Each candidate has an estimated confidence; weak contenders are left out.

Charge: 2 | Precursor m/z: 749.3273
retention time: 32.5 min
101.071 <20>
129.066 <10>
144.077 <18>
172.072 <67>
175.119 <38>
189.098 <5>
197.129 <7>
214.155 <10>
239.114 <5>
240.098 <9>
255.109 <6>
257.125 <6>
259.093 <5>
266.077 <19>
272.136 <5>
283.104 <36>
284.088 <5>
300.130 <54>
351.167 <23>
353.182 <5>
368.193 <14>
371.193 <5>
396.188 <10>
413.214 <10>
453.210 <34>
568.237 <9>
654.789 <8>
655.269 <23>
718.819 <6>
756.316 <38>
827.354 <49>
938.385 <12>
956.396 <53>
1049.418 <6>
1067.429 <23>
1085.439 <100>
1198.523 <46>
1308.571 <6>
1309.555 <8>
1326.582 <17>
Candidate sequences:
1. [Carbamyl]-QQIEEATSDYDR, probability 90%
PTMs: carbamylation on the N-terminus | Molecular formula: C60H92N18O27 | Calculated mass: 1496.6379 Da | Precursor mass error: +1.4 ppm | Share of listed intensity explained: 84% | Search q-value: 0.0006 | Neutral mass: 1496.640 Da | Residues the ladder does not order: Y10-D11
Peak assignments: 175.119 = y1, 453.210 = y3, 568.237 = y4, 655.269 = y5, 756.316 = y6, 827.354 = y7, 956.396 = y8, 1085.439 = y9, 1198.523 = y10, 1326.582 = y11, 172.072 = b1, 300.130 = b2, 413.214 = b3, 938.385 = y8-H2O, 1067.429 = y9-H2O, 1308.571 = y11-H2O, 1309.555 = y11-NH3, 654.789 = y11-H2O 2+, 283.104 = b2-NH3, 396.188 = b3-NH3, 144.077 = a1, 272.136 = a2, 259.093 = internal EE, 353.182 = internal QIE-H2O, 371.193 = internal QIE, 101.071 = immonium Q

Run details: The protease here was trypsin. The technique used to fragment the peptides was HCD.